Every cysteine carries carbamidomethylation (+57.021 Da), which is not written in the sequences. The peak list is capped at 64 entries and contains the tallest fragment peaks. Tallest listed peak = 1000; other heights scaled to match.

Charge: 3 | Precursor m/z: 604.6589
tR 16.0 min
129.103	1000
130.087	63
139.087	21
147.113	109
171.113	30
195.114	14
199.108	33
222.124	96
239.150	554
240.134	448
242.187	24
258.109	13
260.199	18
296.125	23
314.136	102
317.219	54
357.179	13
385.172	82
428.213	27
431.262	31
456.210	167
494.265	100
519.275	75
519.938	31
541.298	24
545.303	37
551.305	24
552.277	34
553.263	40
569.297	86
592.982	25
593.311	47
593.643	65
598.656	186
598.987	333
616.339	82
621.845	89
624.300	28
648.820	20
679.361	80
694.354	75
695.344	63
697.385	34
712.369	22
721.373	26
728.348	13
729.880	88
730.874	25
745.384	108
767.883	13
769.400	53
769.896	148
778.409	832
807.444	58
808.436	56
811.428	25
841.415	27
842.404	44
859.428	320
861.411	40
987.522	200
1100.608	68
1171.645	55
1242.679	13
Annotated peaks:
m/z 147.113: y1 +K
m/z 260.199: y2 +L
m/z 317.219: y3 +G
m/z 431.262: y4 +N
m/z 545.303: y5 +N
m/z 616.339: y6 +A
m/z 745.384: y7 +E
m/z 859.428: y8 +N
m/z 987.522: y9 +K
m/z 494.265: y9++
m/z 1100.608: y10 +I
m/z 1171.645: y11 +A
m/z 1242.679: y12 +A
m/z 621.845: y12++
m/z 679.361: y13++ +D
m/z 729.880: y14++ +T
m/z 778.409: y15++ +P
m/z 519.275: y15+++
m/z 712.369: b7
m/z 129.103: y1-H2O
m/z 130.087: y1-NH3
m/z 242.187: y2-H2O
m/z 841.415: y8-H2O
m/z 842.404: y8-NH3
m/z 721.373: y14-NH3++
m/z 769.400: y15-H2O++
m/z 769.896: y15-NH3++
m/z 239.150: b2-H2O
m/z 240.134: b2-NH3
m/z 552.277: b5-H2O
m/z 553.263: b5-NH3
m/z 624.300: b6-NH3
m/z 694.354: b7-H2O
m/z 695.344: b7-NH3
m/z 807.444: b8-H2O
m/z 767.883: b15-H2O++
m/z 598.656: prec-H2O+++
m/z 598.987: prec-NH3+++
m/z 171.113: internal GL
m/z 199.108: internal PT
m/z 258.109: internal DAA
m/z 296.125: internal PTD-H2O
m/z 314.136: internal PTD
m/z 385.172: internal PTDA
m/z 456.210: internal PTDAA
m/z 569.297: internal PTDAAI
m/z 808.436: b8-H2O isotope
Possible sequences:
#1 QKPTDAAIKNEANNGLK | 0.99
Modifications: none; Elemental formula: C76H130N24O27; Calculated mass: 1810.9537 Da; Error: +0.6 ppm; Bond coverage: 15 of 16; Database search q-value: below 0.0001; Precursor neutral mass: 1810.955 Da

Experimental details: Species of origin: Photorhabdus laumondii. The digestion used trypsin. Data acquired on Q Exactive.